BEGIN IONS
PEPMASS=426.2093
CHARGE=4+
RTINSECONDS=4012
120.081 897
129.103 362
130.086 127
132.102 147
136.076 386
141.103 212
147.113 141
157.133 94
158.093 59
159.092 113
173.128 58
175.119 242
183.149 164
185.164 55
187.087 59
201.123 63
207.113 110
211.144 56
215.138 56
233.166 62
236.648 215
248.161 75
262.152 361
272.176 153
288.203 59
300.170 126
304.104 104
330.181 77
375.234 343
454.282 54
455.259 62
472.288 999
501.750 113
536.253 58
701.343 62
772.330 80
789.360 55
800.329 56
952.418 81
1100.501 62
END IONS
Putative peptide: IWDDKMYFMPLSR (0.99)
PTMs: none | Formula: C79H116N18O20S2 | Calculated monoisotopic mass: 1700.8055 Da | Neutral mass: 1700.808 Da | Order not shown by the fragments: I1-W2, D3-M6, F8-M9
Peak identities: 175.119 is y1, 262.152 is y2, 375.234 is y3, 472.288 is y4, 236.648 is y4++, 300.170 is b2, 789.360 is b6, 952.418 is b7, 158.093 is y1-NH3, 454.282 is y4-H2O, 455.259 is y4-NH3, 772.330 is b6-NH3, 272.176 is a2, 173.128 is int(LS-CO), 183.149 is int(PL-CO), 201.123 is int(LS), 211.144 is int(PL), 120.081 is Imm-F, 136.076 is Imm-Y, 159.092 is Imm-W

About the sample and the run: The sample was sourced from Maribacter sp. MAR_2009_72. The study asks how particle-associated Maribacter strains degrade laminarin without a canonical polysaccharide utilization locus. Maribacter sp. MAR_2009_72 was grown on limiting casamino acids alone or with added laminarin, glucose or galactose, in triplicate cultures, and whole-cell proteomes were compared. Digest: trypsin. Spectra were recorded on Q Exactive HF using HCD fragmentation.